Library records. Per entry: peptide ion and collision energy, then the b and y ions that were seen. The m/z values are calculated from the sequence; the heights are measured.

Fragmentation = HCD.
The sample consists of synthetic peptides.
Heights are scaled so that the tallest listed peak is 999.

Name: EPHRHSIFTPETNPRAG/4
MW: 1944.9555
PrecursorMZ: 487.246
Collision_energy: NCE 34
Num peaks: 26
147.076 20 y2
200.619 89 y4 2+
227.103 124 b2
257.640 12 y5 2+
303.178 43 y3
308.164 25 y6 2+
372.680 50 b6 2+
372.685 50 y7 2+
400.230 999 y4
421.212 24 y8 2+
429.222 74 b7 2+
502.757 159 b8 2+
514.273 255 y5
520.263 12 b4
545.270 49 y10 2+
553.281 251 b9 2+
601.807 17 b10 2+
601.812 17 y11 2+
615.321 269 y6
657.322 65 b5
666.328 44 b11 2+
744.354 39 b6
744.363 39 y7
841.416 14 y8
1004.506 20 b8
1105.554 14 b9

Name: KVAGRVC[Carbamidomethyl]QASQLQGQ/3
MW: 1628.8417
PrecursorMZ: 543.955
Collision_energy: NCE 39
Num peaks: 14
147.076 999 y1
204.098 408 y2
228.171 43 b2
299.208 30 b3
450.248 103 b8 2+
485.766 112 b9 2+
529.282 275 b10 2+
593.311 313 b11 2+
649.854 70 b12 2+
771.429 42 b7
899.488 64 b8
970.525 63 b9
1057.557 102 b10
1185.616 91 b11

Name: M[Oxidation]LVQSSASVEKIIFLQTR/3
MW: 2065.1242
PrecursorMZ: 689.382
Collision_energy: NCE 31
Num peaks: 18
175.119 231 y1
261.127 735 b2
276.167 80 y2
360.195 634 b3
404.225 140 y3
488.254 43 b4
517.309 176 y4
664.378 423 y5
667.396 127 y11 2+
746.430 224 y13 2+
777.462 443 y6
789.946 581 y14 2+
820.387 73 b8
853.975 865 y15 2+
890.546 314 y7
903.510 999 y16 2+
1018.641 135 y8
1147.683 148 y9

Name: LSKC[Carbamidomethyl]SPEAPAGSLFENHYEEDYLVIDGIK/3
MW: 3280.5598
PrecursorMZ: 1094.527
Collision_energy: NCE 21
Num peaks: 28
147.113 158 y1
317.218 906 y3
329.218 425 b3
432.245 209 y4
489.249 656 b4
545.329 142 y5
576.281 866 b5
644.398 167 y6
797.393 153 y13 2+
802.376 301 b7
854.415 196 y14 2+
873.413 621 b8
913.431 159 b17 2+
920.545 367 y8
992.470 196 y16 2+
994.962 286 b18 2+
1041.503 192 b10
1059.484 467 b19 2+
1121.039 238 y19 2+
1124.005 189 b20 2+
1181.518 160 b21 2+
1240.603 278 y22 2+
1263.050 165 b22 2+
1293.657 181 y11
1353.650 999 y24 2+
1397.166 305 y25 2+
1456.721 185 y12
1477.182 232 y26 2+

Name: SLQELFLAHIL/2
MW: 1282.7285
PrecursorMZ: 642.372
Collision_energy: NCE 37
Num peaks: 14
132.102 48 y1
201.123 722 b2
245.186 184 y2
329.182 410 b3
357.221 50 y6 2+
382.245 999 y3
453.282 500 y4
458.225 310 b4
566.366 299 y5
571.309 37 b5
713.434 370 y6
826.519 184 y7
955.561 183 y8
1083.620 62 y9

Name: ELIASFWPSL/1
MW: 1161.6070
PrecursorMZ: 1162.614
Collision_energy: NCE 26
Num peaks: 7
316.187 561 y3
502.266 930 y4
514.287 180 b5
661.356 379 b6
847.435 999 b7
944.488 182 b8
1031.520 866 b9

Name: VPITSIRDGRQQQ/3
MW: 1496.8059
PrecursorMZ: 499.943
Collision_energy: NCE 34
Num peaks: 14
147.076 55 y1
197.128 50 b2
275.135 3 y2
310.213 4 b3
403.194 5 y3
444.226 5 y7 2+
500.768 19 y8 2+
544.284 81 y9 2+
594.808 999 y10 2+
616.316 195 y5
651.350 762 y11 2+
676.376 6 b12 2+
699.876 547 y12 2+
731.343 46 y6

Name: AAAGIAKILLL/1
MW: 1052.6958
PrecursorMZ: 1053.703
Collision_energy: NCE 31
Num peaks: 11
214.119 16 b3
271.140 232 b4
384.224 406 b5
455.261 340 b6
583.356 238 b7
599.449 100 y5
670.486 59 y6
696.440 999 b8
809.524 633 b9
911.629 14 y9
922.608 375 b10

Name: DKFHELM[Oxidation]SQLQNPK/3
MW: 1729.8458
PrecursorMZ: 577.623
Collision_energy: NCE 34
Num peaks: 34
147.113 407 y1
243.637 7 y4 2+
244.129 130 b2
244.166 999 y2
264.632 46 b4 2+
300.179 31 y5 2+
329.153 210 b5 2+
358.208 448 y3
364.208 19 y6 2+
385.695 212 b6 2+
391.198 88 b3
407.725 11 y7 2+
459.213 194 b7 2+
481.242 55 y8 2+
486.267 394 y4
502.729 104 b8 2+
528.257 226 b4
566.758 90 b9 2+
599.351 640 y5
623.300 46 b10 2+
657.299 176 b5
670.835 69 y11 2+
687.330 22 b11 2+
727.410 119 y6
744.369 70 y12 2+
770.383 124 b6
808.417 13 y13 2+
814.442 308 y7
917.419 39 b7
961.477 46 y8
1004.451 18 b8
1074.561 10 y9
1132.509 18 b9
1203.604 8 y10